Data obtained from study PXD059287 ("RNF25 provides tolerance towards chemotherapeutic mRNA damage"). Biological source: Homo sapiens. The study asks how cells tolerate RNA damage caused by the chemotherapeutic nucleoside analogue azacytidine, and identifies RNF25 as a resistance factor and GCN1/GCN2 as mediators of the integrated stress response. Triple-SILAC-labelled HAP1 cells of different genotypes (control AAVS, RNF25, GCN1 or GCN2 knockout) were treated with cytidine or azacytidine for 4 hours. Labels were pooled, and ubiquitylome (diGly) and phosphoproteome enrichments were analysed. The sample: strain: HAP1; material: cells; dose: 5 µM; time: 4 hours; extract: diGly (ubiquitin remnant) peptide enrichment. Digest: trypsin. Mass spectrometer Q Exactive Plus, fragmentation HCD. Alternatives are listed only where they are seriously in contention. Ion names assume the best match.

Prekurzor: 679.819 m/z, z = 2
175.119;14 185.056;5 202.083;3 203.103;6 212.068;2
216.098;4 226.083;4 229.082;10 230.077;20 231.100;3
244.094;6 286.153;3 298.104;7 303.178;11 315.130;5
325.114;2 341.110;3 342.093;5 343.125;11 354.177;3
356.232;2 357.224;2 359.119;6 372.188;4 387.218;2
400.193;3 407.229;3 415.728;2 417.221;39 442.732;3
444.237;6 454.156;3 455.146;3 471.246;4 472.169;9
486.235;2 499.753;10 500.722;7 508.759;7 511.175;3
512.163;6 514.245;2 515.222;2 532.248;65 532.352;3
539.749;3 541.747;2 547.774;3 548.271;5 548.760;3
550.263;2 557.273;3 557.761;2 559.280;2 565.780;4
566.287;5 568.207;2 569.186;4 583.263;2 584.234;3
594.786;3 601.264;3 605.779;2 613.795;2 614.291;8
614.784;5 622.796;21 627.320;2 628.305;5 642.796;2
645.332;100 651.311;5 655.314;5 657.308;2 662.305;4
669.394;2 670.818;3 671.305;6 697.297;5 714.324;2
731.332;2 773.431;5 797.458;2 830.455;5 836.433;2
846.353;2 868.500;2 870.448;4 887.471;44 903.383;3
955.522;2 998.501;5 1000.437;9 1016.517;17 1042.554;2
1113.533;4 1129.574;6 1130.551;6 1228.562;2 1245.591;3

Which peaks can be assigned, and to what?
y1 175.12
y2 303.18
y3 417.22
y4 532.25
y5 645.33
y6 887.47
y6++ 444.24
y7 1016.52
y7++ 508.76
y8 1130.55
y8++ 565.78
y9 1245.59
b2 229.08
b3 343.13
b4 472.17
y2-NH3 286.15
y3-NH3 400.19
y4-NH3 515.22
y5-H2O 627.32
y5-NH3 628.31
y6-NH3 870.45
y7-H2O 998.50
y7-H2O++ 499.75
y8-NH3 1113.53
y8-NH3++ 557.27
y9-NH3 1228.56
y9-H2O++ 614.29
y9-NH3++ 614.78
b3-H2O 325.11
b4-H2O 454.16
b4-NH3 455.15
a3 315.13
p-H2O++ 670.82
p-NH3++ 671.31
int(DN-CO) 202.08
int(NE-CO) 216.10
int(NE-H2O) 226.08
int(DN) 230.08
int(NE) 244.09
int(DNE-H2O) 341.11
int(EK[GG]-H2O) 354.18
int(K[GG]L) 356.23
int(DNE) 359.12
int(EK[GG]) 372.19
y8++ isotope 566.29

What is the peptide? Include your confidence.
[Acetyl]-ADNEK[GG]LDNQR, probability 99%

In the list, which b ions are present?
b2, b3 and b4.

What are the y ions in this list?
y1, y2, y3, y4, y5, y6, y7, y8 and y9.

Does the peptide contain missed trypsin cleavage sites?
None present.

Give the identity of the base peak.
The signal at m/z 645.332 is annotated y5: the last 5 residues (LDNQR), charge 1+.